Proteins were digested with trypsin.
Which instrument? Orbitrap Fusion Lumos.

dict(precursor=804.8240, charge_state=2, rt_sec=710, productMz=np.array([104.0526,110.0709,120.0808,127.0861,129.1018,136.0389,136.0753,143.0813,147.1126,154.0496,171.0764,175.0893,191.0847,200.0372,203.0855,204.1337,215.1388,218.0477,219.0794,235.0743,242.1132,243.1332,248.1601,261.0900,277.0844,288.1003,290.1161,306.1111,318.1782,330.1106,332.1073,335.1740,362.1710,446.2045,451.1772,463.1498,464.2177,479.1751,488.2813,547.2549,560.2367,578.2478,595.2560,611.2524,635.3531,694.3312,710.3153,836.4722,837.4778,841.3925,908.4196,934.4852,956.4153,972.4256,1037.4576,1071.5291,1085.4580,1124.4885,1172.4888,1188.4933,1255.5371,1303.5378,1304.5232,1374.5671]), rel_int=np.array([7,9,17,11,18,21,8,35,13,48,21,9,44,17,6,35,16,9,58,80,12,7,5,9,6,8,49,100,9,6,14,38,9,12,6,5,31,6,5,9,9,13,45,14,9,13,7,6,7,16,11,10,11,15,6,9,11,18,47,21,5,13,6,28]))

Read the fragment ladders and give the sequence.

Since the precursor at m/z 804.8240 has charge 2+, its neutral mass is 1607.633 Da.

y ladder, read from the C-terminal end, beginning with water plus a proton (19.018):
y1 147.1126: +128.0948 = K
y2 204.1337: +57.0211 = G
y3 335.1740: +131.0403 = M
y4 464.2177: +129.0437 = E
y5 595.2560: +131.0383 = M
y6 694.3312: +99.0752 = V
y7 841.3925: +147.0613 = F
y8 956.4153: +115.0228 = D
y9 1085.4580: +129.0427 = E
y10 1172.4888: +87.0308 = S
y11 1303.5378: +131.0490 = M
y12 1374.5671: +71.0293 = A
Subtract the last y ion from the whole peptide (MH+): 234.07 = a gap (could be M(+15.99) + S, in either order)

Reading the b ions from the N-terminus, with a proton (1.007) as the start:
b2 235.0743: +234.0670 = a gap (could be M(+15.99) + S, in either order)
b3 306.1111: +71.0368 = A

These steps get as far as [gap 234.0670]AMSEDFVMEMGK, leaving the gaps open.

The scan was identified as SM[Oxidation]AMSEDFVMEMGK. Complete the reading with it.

The gap of 234.0670 is SM[Oxidation], calculated 234.067.
Whole peptide: calculated 1607.634 Da, measured 1607.633.

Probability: 99%
Ion assignments:
- imm M, 104.0526
- imm F, 120.0808
- y1-H2O+, 129.1018
- y1+, 147.1126
- b2-CH4SO+, 171.0764
- internal-AM-CO, 175.0893
- internal-M[Oxidation]A-CO, 191.0847
- internal-AM, 203.0855
- y2+, 204.1337
- internal-M[Oxidation]A, 219.0794
- b2+, 235.0743
- b3-CH4SO+, 242.1132
- internal-ME, 261.0900
- b3-H2O+, 288.1003
- internal-AMS, 290.1161
- b3+, 306.1111
- internal-SED, 332.1073
- y3+, 335.1740
- internal-DFV, 362.1710
- y4-H2O+, 446.2045
- internal-MSED, 463.1498
- y4+, 464.2177
- internal-SEDF, 479.1751
- y5+, 595.2560
- y6+, 694.3312
- y7+, 841.3925
- y8+, 956.4153
- y9+, 1085.4580
- y10+, 1172.4888
- y11+, 1303.5378
- y12+, 1374.5671